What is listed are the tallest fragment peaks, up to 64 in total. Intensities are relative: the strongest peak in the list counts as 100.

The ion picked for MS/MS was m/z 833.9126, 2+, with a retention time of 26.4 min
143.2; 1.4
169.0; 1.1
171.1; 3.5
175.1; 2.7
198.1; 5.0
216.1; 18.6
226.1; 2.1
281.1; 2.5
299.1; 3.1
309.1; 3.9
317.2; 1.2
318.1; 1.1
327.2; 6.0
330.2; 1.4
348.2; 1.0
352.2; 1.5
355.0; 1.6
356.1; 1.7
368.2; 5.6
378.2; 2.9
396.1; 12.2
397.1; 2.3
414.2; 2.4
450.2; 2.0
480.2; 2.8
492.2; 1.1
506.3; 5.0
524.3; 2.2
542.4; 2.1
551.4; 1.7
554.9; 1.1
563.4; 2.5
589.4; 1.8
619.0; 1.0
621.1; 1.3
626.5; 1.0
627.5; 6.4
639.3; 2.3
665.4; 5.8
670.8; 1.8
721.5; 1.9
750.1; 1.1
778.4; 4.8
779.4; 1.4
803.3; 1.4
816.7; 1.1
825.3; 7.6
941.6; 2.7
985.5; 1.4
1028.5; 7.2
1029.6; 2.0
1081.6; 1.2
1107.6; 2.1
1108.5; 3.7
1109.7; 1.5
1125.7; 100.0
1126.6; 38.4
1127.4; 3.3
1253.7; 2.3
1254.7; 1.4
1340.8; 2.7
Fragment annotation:
* 175.1 = y1
* 198.1 = a3
* 226.1 = b3
* 299.1 = a4
* 309.1 = b4-H2O
* 327.2 = b4
* 396.1 = b5-H2O
* 397.1 = b5-H2O 13C
* 414.2 = b5
* 450.2 = y3
* 524.3 = b6-H2O
* 542.4 = b6
* 563.4 = y9++
* 627.5 = y10++
* 639.3 = b7
* 665.4 = y5
* 778.4 = y6
* 779.4 = y6 13C
* 941.6 = y7
* 1028.5 = y8
* 1029.6 = y8 13C
* 1107.6 = y9-H2O
* 1108.5 = y9-NH3
* 1109.7 = y9-NH3 13C
* 1125.7 = y9
* 1126.6 = y9 13C
* 1253.7 = y10
* 1254.7 = y10 13C
* 1340.8 = y11
Peptide call: AD[Dehydrated]GTSKPSYINTFQR (confidence 0.85); else another sequence or form (confidence 0.15)
Mods: dehydration on D2; Elemental formula: C73H111N21O24; Error: -0.3 ppm; Explained intensity: 74%; Bond coverage: 10 of 14; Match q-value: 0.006; Taxon: Ruminiclostridium cellulolyticum; Order not shown by the fragments: A1-G3, N11-T12, F13-Q14

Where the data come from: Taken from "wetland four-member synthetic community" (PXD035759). Recorded for this sample: organism: Ruminiclostridium cellulolyticum + Desulfovibrio vulgaris + Methanospirillum hungatei + Methanosaeta concilii; strain: H10 + Hildenborough + JF-1 + GP6; material: cells (quad-culture cell pellet); medium: modified VM medium with 10 g/L cellulose. Protease used: trypsin. MS2 spectra: HCD, acquired on LTQ Orbitrap Elite. Low-resolution MS/MS; allow 0.5 m/z on fragment masses.